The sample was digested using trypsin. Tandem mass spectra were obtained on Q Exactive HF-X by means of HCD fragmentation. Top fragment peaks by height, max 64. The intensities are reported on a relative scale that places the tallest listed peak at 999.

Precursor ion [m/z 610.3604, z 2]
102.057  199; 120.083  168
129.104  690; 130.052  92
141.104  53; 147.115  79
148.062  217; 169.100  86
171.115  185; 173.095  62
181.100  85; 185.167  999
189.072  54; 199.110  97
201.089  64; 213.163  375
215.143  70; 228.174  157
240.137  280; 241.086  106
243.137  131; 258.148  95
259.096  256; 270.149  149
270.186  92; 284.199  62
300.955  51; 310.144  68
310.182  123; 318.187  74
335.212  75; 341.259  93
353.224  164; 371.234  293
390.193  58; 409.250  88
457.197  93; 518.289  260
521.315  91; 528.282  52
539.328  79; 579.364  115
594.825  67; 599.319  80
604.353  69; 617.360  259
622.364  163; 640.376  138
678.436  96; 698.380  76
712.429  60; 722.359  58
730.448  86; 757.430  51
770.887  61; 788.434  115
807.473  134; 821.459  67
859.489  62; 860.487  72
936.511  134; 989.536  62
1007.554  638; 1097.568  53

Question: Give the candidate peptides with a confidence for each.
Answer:
1. VIAEEVGLVYK - 99%

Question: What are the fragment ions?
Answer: 147.115 is y1, 310.182 is y2, 409.250 is y3, 579.364 is y5, 807.473 is y7, 936.511 is y8, 1007.554 is y9, 213.163 is b2, 284.199 is b3, 698.380 is b7, 129.104 is y1-H2O, 989.536 is y9-H2O, 185.167 is a2, 270.186 is VGL internal, 102.057 is immonium E
Likely co-fragmented peptide: EKLPATPTEEIVKIEE, 3+, precursor 609.34. Ions: 148.062 is y1, 258.148 is b2, 371.234 is b3, 390.193 is y3, 518.289 is y4, 539.328 is b5, 617.360 is y5, 640.376 is b6, 730.448 is y6, 859.489 is y7